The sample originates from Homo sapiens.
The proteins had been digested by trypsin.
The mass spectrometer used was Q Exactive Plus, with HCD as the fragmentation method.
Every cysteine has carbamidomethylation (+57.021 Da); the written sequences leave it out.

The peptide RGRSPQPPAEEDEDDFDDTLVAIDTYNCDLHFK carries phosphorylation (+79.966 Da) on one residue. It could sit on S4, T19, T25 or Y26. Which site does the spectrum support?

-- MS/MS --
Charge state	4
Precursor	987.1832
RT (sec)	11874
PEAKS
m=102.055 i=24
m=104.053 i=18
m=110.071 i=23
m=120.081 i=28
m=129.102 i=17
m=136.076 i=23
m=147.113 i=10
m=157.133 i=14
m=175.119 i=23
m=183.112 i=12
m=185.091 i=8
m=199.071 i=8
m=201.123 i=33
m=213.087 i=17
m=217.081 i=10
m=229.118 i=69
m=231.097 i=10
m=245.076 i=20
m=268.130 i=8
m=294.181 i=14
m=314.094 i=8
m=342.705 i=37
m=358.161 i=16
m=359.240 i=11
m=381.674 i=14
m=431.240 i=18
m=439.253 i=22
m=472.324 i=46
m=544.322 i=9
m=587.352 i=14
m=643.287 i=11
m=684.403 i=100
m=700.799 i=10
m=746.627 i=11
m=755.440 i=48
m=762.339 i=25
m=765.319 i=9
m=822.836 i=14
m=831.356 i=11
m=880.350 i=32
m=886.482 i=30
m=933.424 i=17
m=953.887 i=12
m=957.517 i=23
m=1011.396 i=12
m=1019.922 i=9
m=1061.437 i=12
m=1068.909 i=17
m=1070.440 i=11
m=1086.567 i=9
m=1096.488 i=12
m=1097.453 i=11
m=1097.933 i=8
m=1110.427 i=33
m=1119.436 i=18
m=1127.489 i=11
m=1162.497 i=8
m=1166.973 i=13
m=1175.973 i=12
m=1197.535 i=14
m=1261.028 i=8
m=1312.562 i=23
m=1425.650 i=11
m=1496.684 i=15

Site = S4; peptide = RGRS(ph)PQPPAEEDEDDFDDTLVAIDTYNCDLHFK. Ion(s) b6 at 762.339, b15^2+ at 880.350 and b18^2+ at 1068.909: match for S4, no match for T19. Modification at S4 explains b6 at 762.339, b15^2+ at 880.350 and y10 at 1312.562; modification at T25 does not. Ion(s) b6 at 762.339, b15^2+ at 880.350 and y10 at 1312.562: match for S4, no match for Y26.

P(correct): 0.99
Labelled peaks:
m/z 102.055: imm E
m/z 110.071: imm H
m/z 120.081: imm F
m/z 129.102: y1-H2O
m/z 136.076: imm Y
m/z 147.113: y1
m/z 199.071: DT-H2O internal
m/z 201.123: ID-CO internal
m/z 217.081: DT internal
m/z 229.118: ID internal
m/z 245.076: ED internal
m/z 294.181: y2
m/z 381.674: b6^2+
m/z 431.240: y3
m/z 439.253: b4-H3PO4
m/z 544.322: y4
m/z 643.287: b11^2+
m/z 700.799: b12^2+
m/z 746.627: b19^3+
m/z 762.339: b6
m/z 765.319: b13^2+
m/z 822.836: b14^2+
m/z 831.356: b15-H3PO4^2+
m/z 880.350: b15^2+
m/z 933.424: y7
m/z 953.887: b16^2+
m/z 1011.396: b17^2+
m/z 1019.922: b18-H3PO4^2+
m/z 1068.909: b18^2+
m/z 1070.440: b19-H3PO4^2+
m/z 1096.488: y8
m/z 1110.427: b19-H2O^2+
m/z 1119.436: b19^2+
m/z 1166.973: b20-H2O^2+
m/z 1175.973: b20^2+
m/z 1197.535: y9
m/z 1261.028: b22^2+
m/z 1312.562: y10
m/z 1425.650: y11
m/z 1496.684: y12